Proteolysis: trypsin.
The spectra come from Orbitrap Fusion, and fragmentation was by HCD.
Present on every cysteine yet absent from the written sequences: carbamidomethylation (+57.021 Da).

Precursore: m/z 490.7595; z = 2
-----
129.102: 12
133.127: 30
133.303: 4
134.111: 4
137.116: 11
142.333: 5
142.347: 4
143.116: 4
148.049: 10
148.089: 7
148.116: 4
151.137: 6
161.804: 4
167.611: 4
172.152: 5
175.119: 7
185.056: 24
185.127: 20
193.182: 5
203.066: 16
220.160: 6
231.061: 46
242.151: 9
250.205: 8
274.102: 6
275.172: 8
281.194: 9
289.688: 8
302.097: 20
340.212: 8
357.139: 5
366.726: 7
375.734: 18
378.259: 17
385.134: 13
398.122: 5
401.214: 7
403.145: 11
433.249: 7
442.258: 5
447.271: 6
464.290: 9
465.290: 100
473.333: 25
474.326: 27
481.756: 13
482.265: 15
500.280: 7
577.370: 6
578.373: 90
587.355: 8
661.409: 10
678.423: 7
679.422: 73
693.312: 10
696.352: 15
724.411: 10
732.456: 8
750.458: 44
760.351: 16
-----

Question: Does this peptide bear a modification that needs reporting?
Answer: The answer is yes: a heavy SILAC label on K8 and a heavy SILAC label on R9.

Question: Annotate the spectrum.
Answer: y1 at 185.127; a2 at 203.066; b2 at 231.061; a3 at 274.102; y5 2+ at 289.688; b3 at 302.097; y6 2+ at 340.212; y7-H2O 2+ at 366.726; y7 2+ at 375.734; y3 at 378.259; b4-H2O at 385.134; b4 at 403.145; y8 2+ at 433.249; y4 at 465.290; precursor-H2O 2+ at 481.756; y5 at 578.373; y6-H2O at 661.409; y6 at 679.422; y7-H2O at 732.456; y7 at 750.458

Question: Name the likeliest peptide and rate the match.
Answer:
1. DDATLSGK(+8)R(+10): 99%

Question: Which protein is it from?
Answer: 28 kDa heat- and acid-stable phosphoprotein (PDAP1, Q13442), residues 165 to 173.

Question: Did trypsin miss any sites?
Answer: No.

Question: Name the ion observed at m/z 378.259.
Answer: m/z 378.259 = y3; the last 3 residues (GKR), charge 1+.

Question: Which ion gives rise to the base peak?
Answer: m/z: 465.290 | Ion: y4 | Description: the last 4 residues (SGKR), charge 1+